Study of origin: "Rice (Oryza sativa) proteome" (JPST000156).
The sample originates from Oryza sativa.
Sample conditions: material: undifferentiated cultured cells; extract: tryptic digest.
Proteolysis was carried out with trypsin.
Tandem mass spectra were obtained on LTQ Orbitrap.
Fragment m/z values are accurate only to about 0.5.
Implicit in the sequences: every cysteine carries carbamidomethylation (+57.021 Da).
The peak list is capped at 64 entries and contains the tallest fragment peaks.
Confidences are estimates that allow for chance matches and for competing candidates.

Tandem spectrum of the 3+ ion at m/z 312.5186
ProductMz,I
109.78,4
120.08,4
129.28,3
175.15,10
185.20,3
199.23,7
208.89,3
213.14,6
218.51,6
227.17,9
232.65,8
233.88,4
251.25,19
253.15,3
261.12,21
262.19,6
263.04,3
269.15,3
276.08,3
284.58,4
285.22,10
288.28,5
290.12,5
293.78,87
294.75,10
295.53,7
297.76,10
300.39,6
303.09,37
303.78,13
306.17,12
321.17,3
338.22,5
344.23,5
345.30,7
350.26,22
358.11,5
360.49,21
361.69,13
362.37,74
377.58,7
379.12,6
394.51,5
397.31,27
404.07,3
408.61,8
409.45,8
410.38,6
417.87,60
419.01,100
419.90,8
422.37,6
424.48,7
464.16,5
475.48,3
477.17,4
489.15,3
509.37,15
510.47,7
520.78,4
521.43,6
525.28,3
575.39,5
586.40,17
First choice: VLHPQVSR
P(correct): 0.99
Runners-up: none close
Modifications: none
Monoisotopic mass: 934.5348 Da
Error: -0.9 ppm
Explained intensity: 40%
Bond coverage: 5 of 7
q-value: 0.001
Measured neutral mass: 934.534 Da
Identified fragments:
175.15  y1
213.14  b2
293.78  y5++
350.26  b3
362.37  y6++
419.01  y7++
575.39  b5
586.40  y5